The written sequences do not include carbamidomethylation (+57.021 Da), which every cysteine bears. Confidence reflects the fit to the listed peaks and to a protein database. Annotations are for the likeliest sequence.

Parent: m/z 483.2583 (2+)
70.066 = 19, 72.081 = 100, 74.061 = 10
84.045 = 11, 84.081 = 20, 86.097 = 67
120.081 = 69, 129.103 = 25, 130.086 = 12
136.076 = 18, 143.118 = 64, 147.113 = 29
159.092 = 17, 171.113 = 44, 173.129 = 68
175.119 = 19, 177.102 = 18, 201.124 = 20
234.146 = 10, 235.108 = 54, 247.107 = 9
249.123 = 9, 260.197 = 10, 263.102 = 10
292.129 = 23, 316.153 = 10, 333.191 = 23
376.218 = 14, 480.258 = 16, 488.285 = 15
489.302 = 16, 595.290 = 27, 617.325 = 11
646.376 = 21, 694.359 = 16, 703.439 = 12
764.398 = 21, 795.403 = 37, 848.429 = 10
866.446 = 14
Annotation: immonium V at 72.08, immonium T at 74.06, immonium K-NH3 at 84.08, immonium F at 120.08, y1-H2O at 129.10, y1-NH3 at 130.09, a2 at 143.12, y1 at 147.11, immonium W at 159.09, b2 at 171.11, int(TV-CO) at 173.13, int(TV) at 201.12, int(DF-CO) at 235.11, int(DF) at 263.10, int(TVD) at 316.15, y2 at 333.19, y3 at 480.26, y4 at 595.29, y5 at 694.36, y6 at 795.40, y7-H2O at 848.43, y7 at 866.45
First choice: VATVDFWK, 0.99
Mods: none; Elemental formula: C47H68N10O12; Mass error: +0.2 ppm; Bonds covered: 7 of 7; Species: Verticillium dahliae; Termini: one end was not made by the enzyme; Order not shown by the fragments: none

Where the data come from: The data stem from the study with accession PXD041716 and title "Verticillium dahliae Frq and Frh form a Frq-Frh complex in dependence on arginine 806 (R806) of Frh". Taxon: Verticillium dahliae JR2. Experimental condition: strain: JR2; material: mycelium; medium: simulated xylem medium; time: 2 days; extract: GFP pull-down eluate. Digestion protease: trypsin. Instrument | Q Exactive HF. Charge deconvolution was applied to those fragments whose charge was readable.